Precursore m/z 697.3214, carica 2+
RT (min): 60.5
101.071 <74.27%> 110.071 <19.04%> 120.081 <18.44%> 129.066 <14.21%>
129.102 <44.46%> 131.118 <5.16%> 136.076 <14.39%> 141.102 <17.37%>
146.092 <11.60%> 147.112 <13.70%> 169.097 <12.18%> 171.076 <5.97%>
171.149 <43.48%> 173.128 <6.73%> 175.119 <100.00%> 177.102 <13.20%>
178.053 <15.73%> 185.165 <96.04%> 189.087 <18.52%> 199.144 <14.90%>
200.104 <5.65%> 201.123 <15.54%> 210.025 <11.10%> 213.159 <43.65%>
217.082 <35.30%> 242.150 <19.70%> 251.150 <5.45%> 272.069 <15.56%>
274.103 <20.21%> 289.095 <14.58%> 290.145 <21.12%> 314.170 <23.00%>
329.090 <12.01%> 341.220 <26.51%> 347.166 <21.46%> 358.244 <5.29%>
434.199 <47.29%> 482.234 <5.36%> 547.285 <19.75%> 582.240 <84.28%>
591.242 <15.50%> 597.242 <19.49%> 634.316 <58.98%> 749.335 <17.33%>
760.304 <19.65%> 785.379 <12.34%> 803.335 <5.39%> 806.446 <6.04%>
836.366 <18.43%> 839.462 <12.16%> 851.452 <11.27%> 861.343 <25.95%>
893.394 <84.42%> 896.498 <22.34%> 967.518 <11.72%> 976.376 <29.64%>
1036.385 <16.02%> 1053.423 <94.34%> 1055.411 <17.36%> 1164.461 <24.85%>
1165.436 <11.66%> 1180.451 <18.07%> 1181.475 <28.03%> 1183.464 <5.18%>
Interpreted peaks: 175.119: y1 +R, 290.145: y2 +D, 347.166: y3 +G, 434.199: y4 +S, 547.285: y5 +L, 634.316: y6 +S, 749.335: y7 +D, 836.366: y8 +S, 893.394: y9 +G, 1053.423: y10 +C(+57.02), 1181.475: y11 +Q, 591.242: y11 2+, 213.159: b2 +VL, 341.220: b3 +Q, 1036.385: y10-NH3, 1164.461: y11-NH3, 582.240: y11-H2O 2+, 185.165: a2, 173.128: int SL-CO, 201.123: int SL, 242.150: int LQ, 289.095: int QC(+57.02), 101.071: immonium Q
Likeliest peptide: VLQC(+57.02)GSDSLSGDR (prob. 0.99)
Modified residues: carbamidomethylation on C4
Chemical formula: C54H92N18O23S
Calculated monoisotopic mass: 1392.6303 Da
Share of listed intensity explained: 59%
Species: Homo sapiens
Measured neutral mass: 1392.628 Da
Order not shown by the fragments: V1-L2

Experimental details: The sample material stems from Homo sapiens. The technique used to fragment the peptides was HCD.